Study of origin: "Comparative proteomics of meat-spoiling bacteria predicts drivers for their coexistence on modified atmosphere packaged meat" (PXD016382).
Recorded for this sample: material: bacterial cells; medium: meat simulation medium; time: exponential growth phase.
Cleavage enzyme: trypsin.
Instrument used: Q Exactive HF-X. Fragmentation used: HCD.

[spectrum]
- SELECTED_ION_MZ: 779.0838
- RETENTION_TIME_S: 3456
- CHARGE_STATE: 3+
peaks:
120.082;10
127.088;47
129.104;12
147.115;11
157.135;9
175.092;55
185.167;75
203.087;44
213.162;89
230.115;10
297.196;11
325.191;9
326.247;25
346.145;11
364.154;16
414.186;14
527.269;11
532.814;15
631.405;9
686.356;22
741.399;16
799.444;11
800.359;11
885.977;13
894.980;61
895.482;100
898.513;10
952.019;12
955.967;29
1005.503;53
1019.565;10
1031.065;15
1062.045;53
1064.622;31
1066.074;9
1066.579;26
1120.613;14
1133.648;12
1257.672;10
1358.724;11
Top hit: VLIVTNRPAIANSWFDDFEK, probability 90%
Modifications: none | Backbone bonds with an ion: 5 of 19 | Order not fixed by the main ion series: V1-L2, T5-W14, F15-E19
Labelled peaks: immonium F at 120.08, y1-H2O at 129.10, y1 at 147.12, a2 at 185.17, b2 at 213.16, b3 at 326.25, y6 at 800.36, y16^2+ at 955.97, y17^2+ at 1005.50, y18^2+ at 1062.05
Looks chimeric with: AMAGTIPSFVTHTATTDVLIMR/3 at m/z 778.41, with b2 at 203.09, y5 at 631.41, y9 at 1019.57, y10 at 1120.61, y11 at 1257.67, y12 at 1358.72